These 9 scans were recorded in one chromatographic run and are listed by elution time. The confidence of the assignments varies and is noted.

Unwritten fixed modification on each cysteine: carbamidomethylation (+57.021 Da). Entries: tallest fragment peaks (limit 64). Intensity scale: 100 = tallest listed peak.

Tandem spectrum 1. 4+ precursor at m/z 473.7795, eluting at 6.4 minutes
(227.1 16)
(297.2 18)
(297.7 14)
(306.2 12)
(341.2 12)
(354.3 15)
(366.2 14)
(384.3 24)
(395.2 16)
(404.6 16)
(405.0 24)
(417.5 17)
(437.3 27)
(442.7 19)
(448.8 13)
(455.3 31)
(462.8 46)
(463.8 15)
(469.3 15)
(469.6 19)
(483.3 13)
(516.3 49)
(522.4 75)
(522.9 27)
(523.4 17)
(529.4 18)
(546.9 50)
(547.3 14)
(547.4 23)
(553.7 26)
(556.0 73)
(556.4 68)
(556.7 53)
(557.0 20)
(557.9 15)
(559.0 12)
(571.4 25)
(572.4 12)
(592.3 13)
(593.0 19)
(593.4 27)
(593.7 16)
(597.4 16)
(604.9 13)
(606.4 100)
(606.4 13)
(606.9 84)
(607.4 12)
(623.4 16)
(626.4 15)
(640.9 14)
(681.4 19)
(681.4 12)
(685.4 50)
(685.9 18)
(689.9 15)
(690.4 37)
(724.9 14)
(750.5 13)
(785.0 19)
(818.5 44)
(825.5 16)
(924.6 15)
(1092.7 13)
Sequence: LLVAQRDRASRIFPHL
Probability correct: 90%
Not ruled out: PEPAKSAPAPKKGSKKAVT (prob. 5%)
More than one sequence is compatible with the scan.
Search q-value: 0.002 | Species: Homo sapiens | Neutral mass: 1891.089 Da | Order not shown by the fragments: V3-R6, D7-S10, P14-L16
Annotated peaks (first sequence): 227.1 b2 | 341.2 b6^2+ | 366.2 y3 | 469.6 precursor-H2O^4+ | 546.9 b10-H2O^2+ | 556.0 b10^2+ | 606.4 y10^2+ | 626.4 y5 | 681.4 b6 | 690.4 b12^2+

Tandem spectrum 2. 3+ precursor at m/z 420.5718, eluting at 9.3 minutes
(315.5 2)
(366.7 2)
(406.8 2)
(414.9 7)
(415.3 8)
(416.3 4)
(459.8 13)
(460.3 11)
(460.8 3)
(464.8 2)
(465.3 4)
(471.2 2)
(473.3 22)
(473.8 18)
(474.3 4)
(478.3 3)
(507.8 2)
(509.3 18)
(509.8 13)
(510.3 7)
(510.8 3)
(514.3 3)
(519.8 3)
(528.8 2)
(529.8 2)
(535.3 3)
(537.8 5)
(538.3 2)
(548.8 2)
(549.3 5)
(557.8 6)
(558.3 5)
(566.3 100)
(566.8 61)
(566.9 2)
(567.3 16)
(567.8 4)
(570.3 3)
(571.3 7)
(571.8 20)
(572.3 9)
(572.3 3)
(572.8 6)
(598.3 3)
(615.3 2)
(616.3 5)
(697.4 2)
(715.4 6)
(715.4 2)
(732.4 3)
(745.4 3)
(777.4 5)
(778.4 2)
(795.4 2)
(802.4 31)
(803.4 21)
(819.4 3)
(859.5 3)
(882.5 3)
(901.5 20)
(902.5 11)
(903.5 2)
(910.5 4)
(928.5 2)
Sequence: no reliable match
Neutral mass: 1258.694 Da

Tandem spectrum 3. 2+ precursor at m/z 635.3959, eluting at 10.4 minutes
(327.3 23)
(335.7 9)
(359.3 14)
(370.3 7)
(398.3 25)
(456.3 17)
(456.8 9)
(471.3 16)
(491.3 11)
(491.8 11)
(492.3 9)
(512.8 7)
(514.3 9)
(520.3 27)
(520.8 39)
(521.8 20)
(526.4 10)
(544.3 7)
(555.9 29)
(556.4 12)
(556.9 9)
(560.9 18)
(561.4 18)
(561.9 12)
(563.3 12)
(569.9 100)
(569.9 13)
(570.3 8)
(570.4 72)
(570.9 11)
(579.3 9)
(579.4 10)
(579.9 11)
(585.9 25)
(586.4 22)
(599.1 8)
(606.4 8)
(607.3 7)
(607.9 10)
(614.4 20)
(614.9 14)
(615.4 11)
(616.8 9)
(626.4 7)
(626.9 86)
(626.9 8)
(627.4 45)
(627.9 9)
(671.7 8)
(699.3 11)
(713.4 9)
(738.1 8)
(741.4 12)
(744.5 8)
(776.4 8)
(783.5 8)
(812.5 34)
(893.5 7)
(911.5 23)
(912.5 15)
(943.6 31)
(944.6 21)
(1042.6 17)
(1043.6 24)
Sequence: VKVAKEQGAKVL
Probability correct: 99%
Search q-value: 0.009 | Species: Homo sapiens | Neutral mass: 1268.777 Da | Order not shown by the fragments: G8-A9, K10-V11
Annotated peaks: 327.3 b3 | 359.3 y3 | 370.3 a4 | 398.3 b4 | 512.8 y10-H2O^2+ | 526.4 b5 | 569.9 b11^2+ | 585.9 y11^2+ | 615.4 y6 | 626.9 precursor-H2O^2+ | 627.4 precursor-NH3^2+ | 744.5 y7 | 783.5 b7 | 893.5 b9-H2O | 911.5 b9 | 912.5 b9 isotope | 943.6 y9 | 944.6 y9 isotope | 1042.6 y10

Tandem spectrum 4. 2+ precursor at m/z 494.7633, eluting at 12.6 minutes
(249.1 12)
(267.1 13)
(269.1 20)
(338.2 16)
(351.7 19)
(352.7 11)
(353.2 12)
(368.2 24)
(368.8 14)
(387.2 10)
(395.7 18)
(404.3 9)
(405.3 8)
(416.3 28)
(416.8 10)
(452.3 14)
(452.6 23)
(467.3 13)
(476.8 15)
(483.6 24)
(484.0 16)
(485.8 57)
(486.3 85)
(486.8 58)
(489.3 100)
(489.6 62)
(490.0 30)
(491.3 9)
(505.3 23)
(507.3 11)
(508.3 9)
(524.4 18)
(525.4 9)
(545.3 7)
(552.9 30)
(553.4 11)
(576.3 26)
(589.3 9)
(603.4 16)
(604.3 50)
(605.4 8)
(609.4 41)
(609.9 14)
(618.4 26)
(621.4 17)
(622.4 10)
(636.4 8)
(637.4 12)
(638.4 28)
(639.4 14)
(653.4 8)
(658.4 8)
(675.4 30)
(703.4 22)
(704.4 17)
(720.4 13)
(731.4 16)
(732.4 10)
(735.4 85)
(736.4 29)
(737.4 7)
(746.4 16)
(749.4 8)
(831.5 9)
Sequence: QNKIHVSY
Probability correct: 98%
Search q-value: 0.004 | Species: Homo sapiens | Neutral mass: 987.512 Da | Order not shown by the fragments: Q1-N2, S7-Y8
Annotated peaks: 269.1 y2 | 353.2 b3-H2O | 368.2 y3 | 467.3 b4-NH3 | 485.8 precursor-H2O^2+ | 505.3 y4 | 603.4 b5-H2O | 618.4 y5 | 621.4 b5 | 703.4 b6-NH3 | 720.4 b6 | 746.4 y6

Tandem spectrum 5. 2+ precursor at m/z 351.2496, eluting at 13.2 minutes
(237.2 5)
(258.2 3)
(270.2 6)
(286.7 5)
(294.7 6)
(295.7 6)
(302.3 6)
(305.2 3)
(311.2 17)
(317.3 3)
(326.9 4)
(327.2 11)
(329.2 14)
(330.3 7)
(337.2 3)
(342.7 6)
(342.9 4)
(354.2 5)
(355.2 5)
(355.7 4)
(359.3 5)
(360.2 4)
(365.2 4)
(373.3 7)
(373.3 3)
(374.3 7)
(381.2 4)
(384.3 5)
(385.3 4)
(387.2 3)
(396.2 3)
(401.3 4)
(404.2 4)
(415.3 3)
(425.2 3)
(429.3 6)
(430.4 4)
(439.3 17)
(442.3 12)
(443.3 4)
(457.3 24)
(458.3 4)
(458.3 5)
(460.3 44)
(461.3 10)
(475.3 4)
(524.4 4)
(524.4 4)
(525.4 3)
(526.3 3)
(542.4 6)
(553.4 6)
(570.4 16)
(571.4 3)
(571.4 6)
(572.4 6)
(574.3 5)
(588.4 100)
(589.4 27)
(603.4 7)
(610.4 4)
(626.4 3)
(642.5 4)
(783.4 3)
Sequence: unknown
Neutral mass: 700.485 Da

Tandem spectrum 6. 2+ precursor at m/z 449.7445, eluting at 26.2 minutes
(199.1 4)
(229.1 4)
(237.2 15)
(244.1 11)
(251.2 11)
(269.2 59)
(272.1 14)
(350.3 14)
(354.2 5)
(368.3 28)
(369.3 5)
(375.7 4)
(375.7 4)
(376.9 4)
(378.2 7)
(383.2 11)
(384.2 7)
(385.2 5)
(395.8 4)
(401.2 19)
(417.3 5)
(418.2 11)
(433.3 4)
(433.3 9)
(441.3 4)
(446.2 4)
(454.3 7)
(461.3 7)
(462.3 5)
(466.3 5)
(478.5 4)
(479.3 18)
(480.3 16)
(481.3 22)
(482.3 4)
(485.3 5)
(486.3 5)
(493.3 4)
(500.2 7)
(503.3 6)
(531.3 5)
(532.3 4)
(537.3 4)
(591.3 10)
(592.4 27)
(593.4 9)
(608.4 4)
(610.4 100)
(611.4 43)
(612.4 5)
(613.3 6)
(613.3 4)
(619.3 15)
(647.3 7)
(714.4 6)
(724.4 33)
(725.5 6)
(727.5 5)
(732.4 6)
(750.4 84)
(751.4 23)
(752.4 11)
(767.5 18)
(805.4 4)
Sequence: unassigned
Neutral mass: 897.474 Da

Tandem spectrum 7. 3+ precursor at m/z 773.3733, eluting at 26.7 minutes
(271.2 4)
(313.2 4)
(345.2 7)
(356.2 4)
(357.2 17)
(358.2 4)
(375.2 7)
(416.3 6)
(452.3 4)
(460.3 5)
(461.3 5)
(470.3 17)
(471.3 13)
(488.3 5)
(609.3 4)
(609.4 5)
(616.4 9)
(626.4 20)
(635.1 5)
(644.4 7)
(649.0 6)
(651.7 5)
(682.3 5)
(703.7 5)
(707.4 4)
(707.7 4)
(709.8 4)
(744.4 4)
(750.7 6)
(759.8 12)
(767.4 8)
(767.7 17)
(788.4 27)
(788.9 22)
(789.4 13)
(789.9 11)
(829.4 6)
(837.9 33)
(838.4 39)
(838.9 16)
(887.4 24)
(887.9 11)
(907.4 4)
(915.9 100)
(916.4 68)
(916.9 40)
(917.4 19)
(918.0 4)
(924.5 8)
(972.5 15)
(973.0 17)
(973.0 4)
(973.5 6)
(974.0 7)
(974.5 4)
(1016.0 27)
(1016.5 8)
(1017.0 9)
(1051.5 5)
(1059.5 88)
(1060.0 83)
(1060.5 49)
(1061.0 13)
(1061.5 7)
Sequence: SISSIGVVGTAEDNRSHSAHFF
Probability correct: 99%
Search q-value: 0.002 | Neutral mass: 2317.098 Da | Order not shown by the fragments: S1-I2, T10-H20
Annotated peaks: 313.2 y2 | 357.2 b4-H2O | 358.2 b4-H2O isotope | 375.2 b4 | 470.3 b5-H2O | 488.3 b5 | 616.4 a7 | 626.4 b7-H2O | 644.4 b7 | 759.8 y13^2+ | 767.7 precursor-H2O^3+ | 788.4 y14^2+ | 837.9 y15^2+ | 887.4 y16^2+ | 915.9 y17^2+ | 973.0 y18^2+ | 1016.0 y19^2+ | 1059.5 y20^2+

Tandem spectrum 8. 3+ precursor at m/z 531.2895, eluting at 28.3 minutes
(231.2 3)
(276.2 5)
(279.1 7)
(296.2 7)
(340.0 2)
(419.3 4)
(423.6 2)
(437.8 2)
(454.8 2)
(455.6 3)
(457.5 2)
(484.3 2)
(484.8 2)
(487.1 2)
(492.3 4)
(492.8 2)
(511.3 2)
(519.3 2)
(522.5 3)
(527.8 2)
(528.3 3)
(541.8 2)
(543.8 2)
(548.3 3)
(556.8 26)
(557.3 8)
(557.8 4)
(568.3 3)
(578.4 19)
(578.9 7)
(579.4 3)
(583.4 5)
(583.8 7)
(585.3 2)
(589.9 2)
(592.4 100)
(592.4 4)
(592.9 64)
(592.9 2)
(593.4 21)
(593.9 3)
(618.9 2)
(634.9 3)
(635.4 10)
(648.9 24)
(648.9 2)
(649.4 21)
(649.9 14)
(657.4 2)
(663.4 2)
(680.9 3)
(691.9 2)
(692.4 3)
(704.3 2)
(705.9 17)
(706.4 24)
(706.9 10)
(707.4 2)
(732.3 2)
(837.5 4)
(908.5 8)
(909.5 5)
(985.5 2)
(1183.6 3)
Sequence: KFPNRLNLEAINY
Probability correct: 99%
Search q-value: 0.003 | Species: Homo sapiens | Neutral mass: 1590.847 Da | Order not shown by the fragments: P3-L8
Annotated peaks: 276.2 b2 | 279.1 y2-NH3 | 296.2 y2 | 492.3 b8^2+ | 556.8 b9^2+ | 592.4 b10^2+ | 648.9 b11^2+ | 705.9 b12^2+ | 732.3 y12^2+ | 1183.6 b10

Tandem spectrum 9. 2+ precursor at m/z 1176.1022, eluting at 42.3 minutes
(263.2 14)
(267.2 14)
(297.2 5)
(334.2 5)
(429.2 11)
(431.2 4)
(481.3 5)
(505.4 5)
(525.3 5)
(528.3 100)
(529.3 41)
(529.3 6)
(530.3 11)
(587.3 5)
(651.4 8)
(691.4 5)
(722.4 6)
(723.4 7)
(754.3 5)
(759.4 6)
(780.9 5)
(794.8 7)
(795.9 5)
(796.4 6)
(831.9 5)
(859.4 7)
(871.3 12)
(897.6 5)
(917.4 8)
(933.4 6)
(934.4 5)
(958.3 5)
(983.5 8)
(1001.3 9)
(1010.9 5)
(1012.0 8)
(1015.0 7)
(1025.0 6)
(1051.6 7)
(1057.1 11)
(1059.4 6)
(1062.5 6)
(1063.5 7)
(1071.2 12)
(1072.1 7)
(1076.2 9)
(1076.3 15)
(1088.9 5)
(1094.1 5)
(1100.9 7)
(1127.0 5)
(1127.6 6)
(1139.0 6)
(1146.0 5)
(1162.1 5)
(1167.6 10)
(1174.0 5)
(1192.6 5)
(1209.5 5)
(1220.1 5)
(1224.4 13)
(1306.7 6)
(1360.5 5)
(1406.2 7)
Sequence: NLPSALGSGGPINPATAAAYPPAPF
Probability correct: 90%
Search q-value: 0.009 | Species: Homo sapiens | Neutral mass: 2350.190 Da | Order not shown by the fragments: N1-P14, A15-A19, P24-F25
Annotated peaks: 263.2 y2 | 297.2 a3 | 334.2 y3 | 431.2 y4 | 528.3 y5 | 529.3 y5 isotope | 691.4 y6 | 722.4 b8-H2O | 723.4 b8-NH3 | 933.4 b11-H2O | 1076.3 y11

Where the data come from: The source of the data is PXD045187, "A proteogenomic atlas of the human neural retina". The sample originates from Homo sapiens. Retina homogenised, reduced/alkylated, in-solution digestion with trypsin, chymotrypsin or LysC+AspN; Evosep One C18 (30 samples/day), timsTOF Pro 2, positive mode dda-PASEF. Experimental condition: material: neural retina; clinical group: healthy (no visual impairment). The digest was prepared with chymotrypsin. Instrument of acquisition: timsTOF Pro 2. Expect fragment mass errors of up to 0.5 m/z.